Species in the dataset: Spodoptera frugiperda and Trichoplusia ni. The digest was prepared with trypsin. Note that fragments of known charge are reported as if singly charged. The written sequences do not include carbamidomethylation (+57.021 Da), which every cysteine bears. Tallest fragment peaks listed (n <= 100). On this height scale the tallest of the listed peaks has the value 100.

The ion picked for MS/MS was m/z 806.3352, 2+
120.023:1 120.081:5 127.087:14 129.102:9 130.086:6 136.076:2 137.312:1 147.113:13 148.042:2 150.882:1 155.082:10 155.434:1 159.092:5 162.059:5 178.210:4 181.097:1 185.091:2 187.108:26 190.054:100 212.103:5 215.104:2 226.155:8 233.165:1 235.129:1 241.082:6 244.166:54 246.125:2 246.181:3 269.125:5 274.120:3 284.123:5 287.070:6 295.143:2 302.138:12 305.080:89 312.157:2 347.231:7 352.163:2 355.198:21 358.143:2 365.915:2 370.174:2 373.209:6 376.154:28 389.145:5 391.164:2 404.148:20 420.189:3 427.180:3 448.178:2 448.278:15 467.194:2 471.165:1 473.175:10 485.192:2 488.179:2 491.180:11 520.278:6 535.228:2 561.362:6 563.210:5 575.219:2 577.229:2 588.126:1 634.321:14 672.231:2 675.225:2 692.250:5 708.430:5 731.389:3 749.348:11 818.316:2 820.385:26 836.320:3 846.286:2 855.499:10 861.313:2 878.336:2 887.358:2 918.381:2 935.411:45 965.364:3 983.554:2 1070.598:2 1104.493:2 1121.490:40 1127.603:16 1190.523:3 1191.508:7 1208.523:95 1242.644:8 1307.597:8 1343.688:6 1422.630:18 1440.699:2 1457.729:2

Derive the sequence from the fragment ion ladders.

The precursor at m/z 806.3352, charge 2+, has a neutral mass of 1610.656 Da.

y-ion ladder, read starting at the C-terminus, from H2O plus a proton (19.018):
y1 147.113: +128.095 = K
y2 244.166: +97.053 = P
y3 373.209: +129.043 = E
y4 520.278: +147.069 = F
y5 634.321: +114.043 = N
y6 749.348: +115.027 = D
y7 820.385: +71.037 = A
y8 935.411: +115.026 = D
y9 1121.490: +186.079 = W
y10 1208.523: +87.033 = S
y11 1307.597: +99.074 = V
y12 1422.630: +115.033 = D
Step from the final y ion to the whole peptide (MH+): 189.03 = M(+15.99) with the terminal +42.01

b series (read from the N-terminus; start 1.007, a proton):
b1 190.054: +189.047 = M(+15.99) with the terminal +42.01
b2 305.080: +115.026 = D
b3 404.148: +99.068 = V
b4 491.180: +87.032 = S

The peptide comes out as (ac)-M(ox)DVSWDADNFEPK, calculated mass 1610.656 Da.

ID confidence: 0.99
Fragment ions:
147.113 y1 +K
244.166 y2 +P
373.209 y3 +E
520.278 y4 +F
634.321 y5 +N
749.348 y6 +D
820.385 y7 +A
935.411 y8 +D
1121.490 y9 +W
1208.523 y10 +S
1307.597 y11 +V
1422.630 y12 +D
190.054 b1 +(ac)-M(ox)
305.080 b2 +D
404.148 b3 +V
491.180 b4 +S
129.102 y1-H2O
130.086 y1-NH3
226.155 y2-H2O
355.198 y3-H2O
918.381 y8-NH3
1190.523 y10-H2O
1191.508 y10-NH3
241.082 b2-CH4SO
287.070 b2-H2O
427.180 b4-CH4SO
473.175 b4-H2O
162.059 a1
376.154 a3
187.108 internal VS
215.104 internal DV
246.125 internal SW-CO
274.120 internal SW
284.123 internal DVS-H2O
302.138 internal DVS
389.145 internal SWD
391.164 internal NFE
488.179 internal WDAD
120.081 imm(F)
159.092 imm(W)